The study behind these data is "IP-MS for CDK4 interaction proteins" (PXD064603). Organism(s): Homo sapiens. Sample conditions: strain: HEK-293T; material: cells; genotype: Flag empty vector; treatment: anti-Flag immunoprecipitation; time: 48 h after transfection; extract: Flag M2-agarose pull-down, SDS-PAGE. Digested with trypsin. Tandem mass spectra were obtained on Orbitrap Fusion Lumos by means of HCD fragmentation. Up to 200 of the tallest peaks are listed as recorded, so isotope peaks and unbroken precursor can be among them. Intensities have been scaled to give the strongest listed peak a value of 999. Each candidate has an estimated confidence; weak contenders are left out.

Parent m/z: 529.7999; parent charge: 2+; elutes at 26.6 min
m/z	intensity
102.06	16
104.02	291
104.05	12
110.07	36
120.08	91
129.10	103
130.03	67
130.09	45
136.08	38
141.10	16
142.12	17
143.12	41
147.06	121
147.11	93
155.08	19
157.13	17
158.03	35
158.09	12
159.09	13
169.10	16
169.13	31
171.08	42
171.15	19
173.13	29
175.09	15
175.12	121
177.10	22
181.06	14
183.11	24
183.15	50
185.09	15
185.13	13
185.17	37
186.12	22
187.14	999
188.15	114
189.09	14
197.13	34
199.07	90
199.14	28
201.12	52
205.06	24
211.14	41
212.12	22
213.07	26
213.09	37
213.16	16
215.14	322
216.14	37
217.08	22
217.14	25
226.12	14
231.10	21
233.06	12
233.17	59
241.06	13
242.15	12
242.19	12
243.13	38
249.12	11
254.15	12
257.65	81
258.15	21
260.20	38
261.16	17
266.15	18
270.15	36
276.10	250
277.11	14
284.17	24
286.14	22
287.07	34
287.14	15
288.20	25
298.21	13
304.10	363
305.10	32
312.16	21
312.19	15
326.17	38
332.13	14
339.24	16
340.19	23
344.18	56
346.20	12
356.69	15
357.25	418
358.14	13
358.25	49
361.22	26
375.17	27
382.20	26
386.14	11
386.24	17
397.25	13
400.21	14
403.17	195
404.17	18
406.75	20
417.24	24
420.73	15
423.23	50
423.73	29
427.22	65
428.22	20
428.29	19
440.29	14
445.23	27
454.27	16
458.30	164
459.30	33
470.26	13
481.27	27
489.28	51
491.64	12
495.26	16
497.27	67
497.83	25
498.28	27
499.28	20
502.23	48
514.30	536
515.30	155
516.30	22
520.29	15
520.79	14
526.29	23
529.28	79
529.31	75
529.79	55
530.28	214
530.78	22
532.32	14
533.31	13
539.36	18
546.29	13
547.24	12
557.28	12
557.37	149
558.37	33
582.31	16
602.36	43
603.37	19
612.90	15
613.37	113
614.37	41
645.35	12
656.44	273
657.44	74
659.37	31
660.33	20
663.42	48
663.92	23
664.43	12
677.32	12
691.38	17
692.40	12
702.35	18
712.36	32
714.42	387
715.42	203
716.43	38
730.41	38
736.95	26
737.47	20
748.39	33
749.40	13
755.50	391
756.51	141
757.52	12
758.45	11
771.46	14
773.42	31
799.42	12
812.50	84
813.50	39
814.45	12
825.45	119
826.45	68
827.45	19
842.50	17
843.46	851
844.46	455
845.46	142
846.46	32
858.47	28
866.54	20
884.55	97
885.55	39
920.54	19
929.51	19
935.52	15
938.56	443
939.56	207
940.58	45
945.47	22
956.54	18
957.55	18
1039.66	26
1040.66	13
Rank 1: C[Propionamide]EVVVTPLK - 90%
Modifications: propionamide on C1 | Calculated monoisotopic mass: 1057.5842 Da | Error: +1.0 ppm | Intensity explained: 26% | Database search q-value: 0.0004 | Organism: Homo sapiens | Order taken from the database: none
Explained peaks:
102.06	imm. E
129.10	y1-H2O
130.09	y1-NH3
147.06	a1
147.11	y1
242.19	y2-H2O
260.20	y2
276.10	a2
277.11	a2 M+1
298.21	internal VVV
304.10	b2
305.10	b2 M+1
312.19	internal TPL
339.24	y3-H2O
357.25	y3
358.25	y3 M+1
375.17	a3
397.25	internal VVTP
403.17	b3
404.17	b3 M+1
440.29	y4-H2O
458.30	y4
459.30	y4 M+1
502.23	b4
539.36	y5-H2O
557.37	y5
558.37	y5 M+1
656.44	y6
657.44	y6 M+1
702.35	b6
755.50	y7
756.51	y7 M+1
757.52	y7 M+2
866.54	y8-H2O
884.55	y8
885.55	y8 M+1